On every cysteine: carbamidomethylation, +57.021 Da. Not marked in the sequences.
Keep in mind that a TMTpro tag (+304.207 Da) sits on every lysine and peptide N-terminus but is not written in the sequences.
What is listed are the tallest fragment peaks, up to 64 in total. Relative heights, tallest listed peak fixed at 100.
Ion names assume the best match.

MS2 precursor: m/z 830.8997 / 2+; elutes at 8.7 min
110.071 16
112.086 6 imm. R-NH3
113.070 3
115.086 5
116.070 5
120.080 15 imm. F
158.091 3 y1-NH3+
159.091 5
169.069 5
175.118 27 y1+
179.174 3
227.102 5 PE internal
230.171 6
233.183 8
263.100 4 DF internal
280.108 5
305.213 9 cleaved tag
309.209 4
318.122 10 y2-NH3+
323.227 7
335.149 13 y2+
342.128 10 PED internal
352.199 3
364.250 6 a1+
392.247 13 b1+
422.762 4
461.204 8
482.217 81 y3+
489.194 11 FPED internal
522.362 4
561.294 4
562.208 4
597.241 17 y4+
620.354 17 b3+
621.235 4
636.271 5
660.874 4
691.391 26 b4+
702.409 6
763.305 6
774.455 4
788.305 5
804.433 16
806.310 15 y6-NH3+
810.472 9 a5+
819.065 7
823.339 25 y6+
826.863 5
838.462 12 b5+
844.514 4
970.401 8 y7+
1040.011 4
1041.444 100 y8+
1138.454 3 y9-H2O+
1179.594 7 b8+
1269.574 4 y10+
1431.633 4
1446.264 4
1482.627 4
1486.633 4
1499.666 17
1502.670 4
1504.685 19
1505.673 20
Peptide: SLDAFPEDFCR
Certainty: almost certain
Mods: only the fixed ones
Elemental formula: C67[13C]7H110N16[15N]2O23S
Calculated mass: 1659.7887 Da
Precursor mass error: -2.3 ppm
Matched intensity: 65%
Backbone bonds with an ion: 8 of 10
Taxon: Homo sapiens
Observed mass: 1659.785 Da
Order not fixed by the main ion series: L2-D3, P6-E7

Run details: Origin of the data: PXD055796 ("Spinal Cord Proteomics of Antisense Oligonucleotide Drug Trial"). Derived from Homo sapiens. The sample: run type: fraction series; material: spinal cord tissue; extract: high-pH reversed-phase peptide fraction; fraction: 60. Digestion enzyme: trypsin. Note that the data were acquired on Orbitrap Astral with HCD fragmentation.